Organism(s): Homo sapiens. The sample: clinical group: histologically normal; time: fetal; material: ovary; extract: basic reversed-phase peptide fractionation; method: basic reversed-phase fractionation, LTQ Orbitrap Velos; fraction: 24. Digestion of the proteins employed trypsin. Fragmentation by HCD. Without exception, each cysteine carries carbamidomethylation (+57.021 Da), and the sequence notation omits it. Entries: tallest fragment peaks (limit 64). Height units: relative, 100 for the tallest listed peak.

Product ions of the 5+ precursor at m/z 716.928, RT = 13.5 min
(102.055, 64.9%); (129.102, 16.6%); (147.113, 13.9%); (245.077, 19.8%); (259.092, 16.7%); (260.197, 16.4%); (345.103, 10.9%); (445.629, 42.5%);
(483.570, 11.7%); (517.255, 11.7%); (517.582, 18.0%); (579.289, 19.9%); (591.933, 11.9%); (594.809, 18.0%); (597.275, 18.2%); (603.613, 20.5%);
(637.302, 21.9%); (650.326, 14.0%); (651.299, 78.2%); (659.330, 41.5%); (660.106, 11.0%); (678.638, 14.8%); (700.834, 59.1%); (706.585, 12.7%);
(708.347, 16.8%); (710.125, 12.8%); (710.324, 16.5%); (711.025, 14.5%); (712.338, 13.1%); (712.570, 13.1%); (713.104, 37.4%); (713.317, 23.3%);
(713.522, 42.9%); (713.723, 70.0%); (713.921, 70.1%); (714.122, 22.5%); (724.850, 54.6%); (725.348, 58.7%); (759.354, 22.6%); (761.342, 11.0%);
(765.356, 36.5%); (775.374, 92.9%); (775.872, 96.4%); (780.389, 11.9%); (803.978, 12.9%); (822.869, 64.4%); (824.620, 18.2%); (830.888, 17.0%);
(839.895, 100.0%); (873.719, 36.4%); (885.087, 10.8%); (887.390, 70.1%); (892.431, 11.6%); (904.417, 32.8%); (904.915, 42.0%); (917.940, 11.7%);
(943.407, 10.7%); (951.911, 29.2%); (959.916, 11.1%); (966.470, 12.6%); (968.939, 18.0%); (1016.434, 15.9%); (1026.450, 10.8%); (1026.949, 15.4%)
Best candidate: WTHDKYQGDGIVEDEEETMENNEEKKDRR 0.90
Modified residues: none
Formula: C148H226N44O58S
Theoretical neutral mass: 3579.5808 Da
Taxon: Homo sapiens
Annotation:
- y9++, 594.809
- y10++, 659.330
- y11++, 724.850
- y11+++, 483.570
- y12++, 775.374
- y12+++, 517.255
- y13++, 839.895
- y14++, 904.417
- y15++, 968.939
- y16++, 1026.450
- b11++, 651.299
- b12++, 700.834
- b13++, 765.356
- b14++, 822.869
- b15++, 887.390
- b15+++, 591.933
- b16++, 951.911
- b17++, 1016.434
- y10-H2O++, 650.326
- y13-H2O++, 830.888
- b16-NH3++, 943.407
- precursor-H2O^5, 713.317
- precursor-NH3^5, 713.522
- ED internal, 245.077
- EE internal, 259.092
- imm E, 102.055
- precursor-NH3^5 iso1, 713.723
- precursor-NH3^5 iso2, 713.921
- precursor-NH3^5 iso3, 714.122
- y11++ iso1, 725.348
- y12++ iso1, 775.872
- y14++ iso1, 904.915
- y16++ iso1, 1026.949